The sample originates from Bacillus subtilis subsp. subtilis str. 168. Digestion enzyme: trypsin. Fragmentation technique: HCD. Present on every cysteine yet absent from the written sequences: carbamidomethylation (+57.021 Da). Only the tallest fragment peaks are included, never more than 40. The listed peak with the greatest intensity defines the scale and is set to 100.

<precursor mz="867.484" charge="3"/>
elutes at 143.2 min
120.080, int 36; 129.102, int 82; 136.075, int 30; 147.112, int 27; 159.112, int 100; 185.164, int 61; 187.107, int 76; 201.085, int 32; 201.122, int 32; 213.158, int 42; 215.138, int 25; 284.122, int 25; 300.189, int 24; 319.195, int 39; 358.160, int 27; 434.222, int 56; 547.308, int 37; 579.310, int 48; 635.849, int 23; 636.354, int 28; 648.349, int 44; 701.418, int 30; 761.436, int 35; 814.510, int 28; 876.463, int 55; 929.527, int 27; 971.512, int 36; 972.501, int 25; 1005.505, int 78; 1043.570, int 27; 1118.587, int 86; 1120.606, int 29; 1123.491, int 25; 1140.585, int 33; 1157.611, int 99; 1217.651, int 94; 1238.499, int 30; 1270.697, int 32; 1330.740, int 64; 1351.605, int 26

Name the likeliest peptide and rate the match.
SVLSSKVIDNNIIVLEDLTLDTAK (prob. 99%)

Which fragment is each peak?
147.11 y1+; 319.20 y3+; 434.22 y4+; 547.31 y5+; 648.35 y6+; 761.44 y7+; 876.46 y8+; 1005.51 y9+; 1118.59 y10+; 1217.65 y11+; 1330.74 y12+; 187.11 b2+; 300.19 b3+; 701.42 b7+; 929.53 b9+; 1043.57 b10+; 1157.61 b11+; 579.31 b11++; 1270.70 b12+; 635.85 b12++; 129.10 y1-H2O+; 201.12 y2-NH3+; 1140.59 b11-NH3+; 159.11 a2+; 185.16 internal VL-CO; 213.16 internal VL; 215.14 internal LT; 358.16 internal LED; 636.35 b12++ M+1

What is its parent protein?
Large ribosomal subunit protein uL4 (rplD, P42921), residues 112 to 135.

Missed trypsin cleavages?
Total missed: 1 (after K6).

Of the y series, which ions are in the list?
y1, y3, y4, y5, y6, y7, y8, y9, y10, y11 and y12.

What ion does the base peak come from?
Ion: a2+. m/z: 159.112. Corresponds to the first 2 residues (SV), charge 1+, minus CO.